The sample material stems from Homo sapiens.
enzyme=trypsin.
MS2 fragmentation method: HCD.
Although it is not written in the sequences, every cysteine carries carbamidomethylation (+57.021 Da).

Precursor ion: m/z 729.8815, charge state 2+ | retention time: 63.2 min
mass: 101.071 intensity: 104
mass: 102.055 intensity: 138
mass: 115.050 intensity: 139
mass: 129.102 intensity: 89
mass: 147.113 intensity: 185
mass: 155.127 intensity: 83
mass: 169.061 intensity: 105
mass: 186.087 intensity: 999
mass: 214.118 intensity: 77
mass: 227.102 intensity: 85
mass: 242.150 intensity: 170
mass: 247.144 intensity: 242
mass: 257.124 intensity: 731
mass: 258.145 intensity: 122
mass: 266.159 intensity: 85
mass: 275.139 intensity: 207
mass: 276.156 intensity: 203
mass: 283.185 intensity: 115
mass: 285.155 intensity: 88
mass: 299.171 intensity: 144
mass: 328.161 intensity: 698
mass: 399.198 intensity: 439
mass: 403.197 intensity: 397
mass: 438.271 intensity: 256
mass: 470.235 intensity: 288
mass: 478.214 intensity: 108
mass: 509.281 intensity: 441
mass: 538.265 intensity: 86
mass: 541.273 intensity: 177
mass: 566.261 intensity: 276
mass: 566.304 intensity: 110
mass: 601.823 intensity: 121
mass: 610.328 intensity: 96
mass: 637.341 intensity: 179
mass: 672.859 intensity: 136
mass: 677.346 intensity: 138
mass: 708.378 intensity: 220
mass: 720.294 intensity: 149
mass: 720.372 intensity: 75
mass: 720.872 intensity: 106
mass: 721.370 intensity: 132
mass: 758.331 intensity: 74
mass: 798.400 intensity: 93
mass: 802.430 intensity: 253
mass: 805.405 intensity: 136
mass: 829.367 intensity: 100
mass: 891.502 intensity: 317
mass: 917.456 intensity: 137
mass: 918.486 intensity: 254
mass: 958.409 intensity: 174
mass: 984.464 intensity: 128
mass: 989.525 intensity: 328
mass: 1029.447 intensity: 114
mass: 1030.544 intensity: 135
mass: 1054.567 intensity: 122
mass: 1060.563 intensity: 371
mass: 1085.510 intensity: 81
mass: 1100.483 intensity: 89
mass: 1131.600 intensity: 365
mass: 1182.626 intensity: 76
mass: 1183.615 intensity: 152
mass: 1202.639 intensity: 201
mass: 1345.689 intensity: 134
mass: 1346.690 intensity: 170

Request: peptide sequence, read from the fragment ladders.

The precursor ion at m/z 729.8815 carries charge 2+, so its neutral mass is 1457.748 Da.

Stepping through the y ions from the C-terminus, beginning from water plus a proton (19.018):
y1 147.113: +128.095 = K
y2 276.156: +129.043 = E
y4 478.214: +202.058 = maybe A + M, or D + S; order not shown
y6 677.346: +199.132 = maybe A + K; order not shown
y7 805.405: +128.059 = Q
y8 918.486: +113.081 = L/I
y9 989.525: +71.039 = A
y10 1060.563: +71.038 = A
y11 1131.600: +71.037 = A
y12 1202.639: +71.039 = A
From the last y ion up to MH+: 256.12 = tentatively Q + Q

We read the b series from the N-terminus, starting from a proton (1.007):
b(n) 115.050: +114.043 = tentatively N, or G + G
b(n) 186.087: +71.037 = A
b(n) 257.124: +71.037 = A
b(n) 328.161: +71.037 = A
b(n) 399.198: +71.037 = A
b(n) 470.235: +71.037 = A
b(n) 541.273: +71.038 = A
b(n) 1183.615: +642.342 = an open gap
Spacing between the final b ion and MH+ minus water: 257.13 = maybe A + W, or E + K, or R + T; order not shown

Result: [114.043 Da]AAAAAALQ[199.132 Da][202.058 Da]EK, incomplete where a mass is shown. L = Leu or Ile.

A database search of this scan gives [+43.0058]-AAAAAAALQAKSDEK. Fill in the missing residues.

The gap of 114.043 is [+43.0058]-A, calculated 114.043.
The gap of 199.132 is AK, calculated 199.132.
The gap of 202.058 is SD, calculated 202.059.
The whole peptide comes to 1457.747 Da, against 1457.748 measured.

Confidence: very high, 99%
Assignments:
147.113 y(1)
276.156 y(2)
478.214 y(4)
677.346 y(6)
805.405 y(7)
918.486 y(8)
989.525 y(9)
1060.563 y(10)
1131.600 y(11)
566.304 y(11)++
1202.639 y(12)
601.823 y(12)++
637.341 y(13)++
672.859 y(14)++
115.050 b(1)
186.087 b(2)
257.124 b(3)
328.161 b(4)
399.198 b(5)
470.235 b(6)
541.273 b(7)
1183.615 b(13)
129.102 y(1)-H2O
258.145 y(2)-H2O
720.872 prec-H2O++
721.370 prec-NH3++
214.118 internal AAA
242.150 internal LQ
285.155 internal AAAA
101.071 Q immonium
102.055 E immonium
Probably mixed in: GQIQLDPQTVETK (2+, m/z 728.89): b(3) 299.171, y(7) 802.430, y(8) 917.456, y(9) 1030.544